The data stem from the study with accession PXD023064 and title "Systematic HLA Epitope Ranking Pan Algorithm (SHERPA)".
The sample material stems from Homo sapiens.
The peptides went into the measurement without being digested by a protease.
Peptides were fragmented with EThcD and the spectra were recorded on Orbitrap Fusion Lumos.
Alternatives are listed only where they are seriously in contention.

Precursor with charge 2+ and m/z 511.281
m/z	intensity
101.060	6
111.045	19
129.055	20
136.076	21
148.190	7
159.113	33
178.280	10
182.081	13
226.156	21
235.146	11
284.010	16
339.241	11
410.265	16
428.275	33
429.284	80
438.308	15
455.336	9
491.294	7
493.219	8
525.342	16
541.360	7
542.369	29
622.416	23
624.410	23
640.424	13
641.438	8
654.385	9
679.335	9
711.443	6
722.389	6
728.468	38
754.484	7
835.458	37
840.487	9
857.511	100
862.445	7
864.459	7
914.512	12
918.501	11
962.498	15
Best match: SVPKLVSEY 99%
Modified residues: none
Elemental formula: C47H76N10O15
Intensity explained: 70%
Bonds covered: 8 of 8
Source protein: Alcohol dehydrogenase class-3 (ADH5, P11766)
Species: Homo sapiens
Explained peaks:
101.060	6	?
111.045	19	?
129.055	20	?
136.076	21	imm. Y
148.190	7	?
159.113	33	a2+
178.280	10	?
182.081	13	y1+
226.156	21	internal PK
235.146	11	?
284.010	16	?
339.241	11	internal PKL
410.265	16	?
428.275	33	c4-H+
429.284	80	c4+
438.308	15	internal VPKL
455.336	9	?
491.294	7	?
493.219	8	?
525.342	16	b5+
541.360	7	c5-H+
542.369	29	c5+
622.416	23	?
624.410	23	b6+
640.424	13	?
641.438	8	c6+
654.385	9	internal PKLVSE
679.335	9	?
711.443	6	b7+
722.389	6	z6+
728.468	38	c7+
754.484	7	?
835.458	37	y7+
840.487	9	b8+
857.511	100	c8+
862.445	7	?
864.459	7	?
914.512	12	?
918.501	11	z8+
962.498	15	?